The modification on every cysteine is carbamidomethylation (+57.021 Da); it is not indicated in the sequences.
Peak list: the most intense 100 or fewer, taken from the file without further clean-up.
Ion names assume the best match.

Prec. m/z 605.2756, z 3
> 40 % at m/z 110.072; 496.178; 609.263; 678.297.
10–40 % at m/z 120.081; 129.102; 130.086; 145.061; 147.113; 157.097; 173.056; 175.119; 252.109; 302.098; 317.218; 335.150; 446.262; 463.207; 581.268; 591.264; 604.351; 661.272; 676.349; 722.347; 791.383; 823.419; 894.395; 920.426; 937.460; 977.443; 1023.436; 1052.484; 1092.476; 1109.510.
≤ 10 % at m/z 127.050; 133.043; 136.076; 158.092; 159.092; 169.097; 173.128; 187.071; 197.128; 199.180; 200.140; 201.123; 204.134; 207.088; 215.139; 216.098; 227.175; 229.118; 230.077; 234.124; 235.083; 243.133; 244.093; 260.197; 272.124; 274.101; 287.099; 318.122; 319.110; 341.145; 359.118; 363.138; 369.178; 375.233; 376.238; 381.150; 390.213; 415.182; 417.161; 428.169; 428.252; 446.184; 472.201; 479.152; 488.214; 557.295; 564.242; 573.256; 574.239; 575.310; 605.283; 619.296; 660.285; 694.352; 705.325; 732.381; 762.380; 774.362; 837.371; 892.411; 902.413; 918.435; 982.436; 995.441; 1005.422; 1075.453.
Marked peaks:
mz,ion
175.119,y1 +R
335.150,y2 +C
463.207,y3 +Q
591.264,y4 +Q
678.297,y5 +S
791.383,y6 +L
920.426,y7 +E
977.443,y8 +G
1092.476,y9 +N(deam)
252.109,b2 +HN
381.150,b3 +E
496.178,b4 +D
609.263,b5 +L
722.347,b6 +L
837.371,b7 +N(deam)
894.395,b8 +G
1023.436,b9 +E
158.092,y1-17
318.122,y2-17
446.184,y3-17
573.256,y4-18
574.239,y4-17
660.285,y5-18
661.272,y5-17
774.362,y6-17
902.413,y7-18
1075.453,y9-17
235.083,b2-17
363.138,b3-18
479.152,b4-17
705.325,b6-17
1005.422,b9-18
581.268,a5
694.352,a6
995.441,a9
145.061,internal-N(deam)G-28
173.056,internal-N(deam)G
173.128,internal-LS-28
187.071,internal-GE
199.180,internal-LL-28
201.123,internal-LS
215.139,internal-EL-28
216.098,internal-SQ
227.175,internal-LL
229.118,internal-DL
243.133,internal-EL
244.093,internal-NE
302.098,internal-N(deam)GE
359.118,internal-NED
415.182,internal-LN(deam)GE
472.201,internal-NEDL
110.072,imm. H
133.043,imm. C(cam)
Potential peptides:
- HNEDLLN(deam)GELSQQCR	confident
PTMs: deamidation on N7
Molecular formula: C72H116N24O29S
Mass error: -0.6 ppm
Matched intensity: 66%
Bond coverage: 13 of 14
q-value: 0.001
Observed mass: 1812.805 Da
Residues the ladder does not order: H1-N2

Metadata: The study covers Spodoptera frugiperda and Trichoplusia ni. Sample details: strain: Sf21; material: cells; extract: tryptic peptides, high pH reversed-phase prefractionated; method: MaxQuant Andromeda peak list, HCD FTMS. Proteins were proteolysed with trypsin. Fragments with a clear isotope pattern were recalculated as singly charged ions.